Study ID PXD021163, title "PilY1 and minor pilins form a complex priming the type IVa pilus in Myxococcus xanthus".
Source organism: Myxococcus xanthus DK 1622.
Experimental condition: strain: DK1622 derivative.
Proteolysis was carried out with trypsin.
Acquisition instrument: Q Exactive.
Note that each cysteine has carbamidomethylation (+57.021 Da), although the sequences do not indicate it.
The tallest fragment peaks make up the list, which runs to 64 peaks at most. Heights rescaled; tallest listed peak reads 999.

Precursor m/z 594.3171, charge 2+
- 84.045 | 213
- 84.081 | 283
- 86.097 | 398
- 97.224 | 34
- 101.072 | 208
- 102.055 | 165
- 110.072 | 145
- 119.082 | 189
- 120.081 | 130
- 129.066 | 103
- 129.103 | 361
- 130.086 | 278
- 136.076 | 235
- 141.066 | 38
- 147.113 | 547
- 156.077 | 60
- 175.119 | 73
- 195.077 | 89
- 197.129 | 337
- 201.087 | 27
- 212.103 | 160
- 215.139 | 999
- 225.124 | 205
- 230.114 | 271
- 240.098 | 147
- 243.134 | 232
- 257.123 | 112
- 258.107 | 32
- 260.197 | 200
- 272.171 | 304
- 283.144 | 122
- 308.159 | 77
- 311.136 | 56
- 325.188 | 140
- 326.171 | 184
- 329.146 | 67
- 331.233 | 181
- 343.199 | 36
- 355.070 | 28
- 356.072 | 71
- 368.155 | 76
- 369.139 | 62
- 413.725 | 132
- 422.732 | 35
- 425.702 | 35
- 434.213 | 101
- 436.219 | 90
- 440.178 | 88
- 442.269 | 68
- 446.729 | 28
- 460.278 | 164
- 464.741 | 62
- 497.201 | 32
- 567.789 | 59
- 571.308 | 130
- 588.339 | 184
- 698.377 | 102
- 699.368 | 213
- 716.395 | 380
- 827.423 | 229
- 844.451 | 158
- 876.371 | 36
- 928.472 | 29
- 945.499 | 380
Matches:
1. ELTQQQEALK | confident, 99%
Modified residues: none
Calculated monoisotopic mass: 1186.6194 Da
Share of listed intensity explained: 75%
Species: Myxococcus xanthus
Neutral mass: 1186.620 Da
Order taken from the database: E1-L2
Explained peaks:
y1: 147.113
y2: 260.197
y3: 331.233
y4: 460.278
y5: 588.339
y6: 716.395
y7: 844.451
y7++: 422.732
y8: 945.499
b2: 243.134
y1-H2O: 129.103
y1-NH3: 130.086
y4-H2O: 442.269
y5-NH3: 571.308
y6-H2O: 698.377
y6-NH3: 699.368
y7-NH3: 827.423
y7-H2O++: 413.725
y8-NH3: 928.472
y8-NH3++: 464.741
b2-H2O: 225.124
b3-H2O: 326.171
a1: 102.055
a2: 215.139
int EA: 201.087
int TQ-H2O: 212.103
int TQ: 230.114
int QE-H2O: 240.098
int QQ: 257.123
int QE: 258.107
int QEA-H2O: 311.136
int LTQ-H2O: 325.188
int QEA: 329.146
int LTQ: 343.199
imm(E-H2O): 84.045
imm(K-NH3): 84.081
imm(L/I): 86.097
imm(Q): 101.072